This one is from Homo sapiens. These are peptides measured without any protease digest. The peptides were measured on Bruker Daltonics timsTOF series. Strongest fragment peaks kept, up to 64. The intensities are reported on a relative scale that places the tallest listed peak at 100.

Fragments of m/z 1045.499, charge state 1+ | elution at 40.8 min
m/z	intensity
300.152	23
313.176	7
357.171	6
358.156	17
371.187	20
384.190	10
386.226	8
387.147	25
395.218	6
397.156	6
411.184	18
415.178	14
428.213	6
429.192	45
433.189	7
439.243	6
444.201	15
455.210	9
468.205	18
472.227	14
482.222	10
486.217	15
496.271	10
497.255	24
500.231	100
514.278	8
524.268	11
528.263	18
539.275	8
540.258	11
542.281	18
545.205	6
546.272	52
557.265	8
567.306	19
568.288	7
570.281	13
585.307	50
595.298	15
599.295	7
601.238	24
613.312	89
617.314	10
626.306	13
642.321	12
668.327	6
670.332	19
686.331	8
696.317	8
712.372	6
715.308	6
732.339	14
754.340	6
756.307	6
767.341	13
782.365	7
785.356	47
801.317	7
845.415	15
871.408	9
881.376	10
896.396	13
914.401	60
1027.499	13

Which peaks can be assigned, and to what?
433.19 y4, 546.27 y5, 617.31 y6, 732.34 y7, 845.42 y8, 429.19 b4, 500.23 b5, 613.31 b6, 670.33 b7, 785.36 b8, 914.40 b9, 358.16 y3-H2O, 415.18 y4-H2O, 528.26 y5-H2O, 599.30 y6-H2O, 482.22 b5-H2O, 595.30 b6-H2O, 767.34 b8-H2O, 896.40 b9-H2O, 300.15 int. LDA, 357.17 int. DALG

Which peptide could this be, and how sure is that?
AELDALGDEL (secure, 99%)

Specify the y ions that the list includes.
y4, y5, y6, y7 and y8.

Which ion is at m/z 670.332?
m/z 670.332 is assigned as b7, that is, the first 7 residues (AELDALG), charge 1+.

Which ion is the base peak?
Ion: b5. m/z: 500.231. Corresponds to the first 5 residues (AELDA), charge 1+.